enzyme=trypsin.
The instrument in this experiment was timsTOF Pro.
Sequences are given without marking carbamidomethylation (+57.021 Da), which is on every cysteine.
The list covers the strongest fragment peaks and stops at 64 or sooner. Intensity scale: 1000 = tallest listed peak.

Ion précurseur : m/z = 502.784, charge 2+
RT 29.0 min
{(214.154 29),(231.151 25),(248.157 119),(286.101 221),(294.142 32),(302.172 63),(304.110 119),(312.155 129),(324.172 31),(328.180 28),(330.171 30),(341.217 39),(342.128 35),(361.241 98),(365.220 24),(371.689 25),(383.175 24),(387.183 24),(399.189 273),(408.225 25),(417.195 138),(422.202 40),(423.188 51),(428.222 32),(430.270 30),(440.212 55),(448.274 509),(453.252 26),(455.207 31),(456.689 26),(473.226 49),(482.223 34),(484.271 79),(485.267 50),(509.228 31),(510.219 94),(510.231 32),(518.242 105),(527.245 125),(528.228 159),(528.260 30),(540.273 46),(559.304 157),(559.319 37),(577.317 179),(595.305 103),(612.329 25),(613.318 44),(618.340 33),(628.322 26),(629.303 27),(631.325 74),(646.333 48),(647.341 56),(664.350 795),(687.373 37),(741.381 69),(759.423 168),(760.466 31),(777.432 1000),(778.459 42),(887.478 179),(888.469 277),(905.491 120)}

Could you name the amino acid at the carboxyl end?
K = lysine.

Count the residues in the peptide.
Peptide length = 9 residues.

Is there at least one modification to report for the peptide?
Negative.

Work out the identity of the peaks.
248.157,y2 +TK
361.241,y3 +L
448.274,y4 +S
577.317,y5 +E
664.350,y6 +S
777.432,y7 +L
905.491,y8 +Q
453.252,y8^2
341.217,b3 +VQL
559.304,y5-H2O
646.333,y6-H2O
759.423,y7-H2O
887.478,y8-H2O
888.469,y8-NH3
286.101,int(SES-H2O)
302.172,int(SLT)
304.110,int(SES)
417.195,int(LSES)

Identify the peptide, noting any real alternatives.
{"VQLSESLTK": 0.99}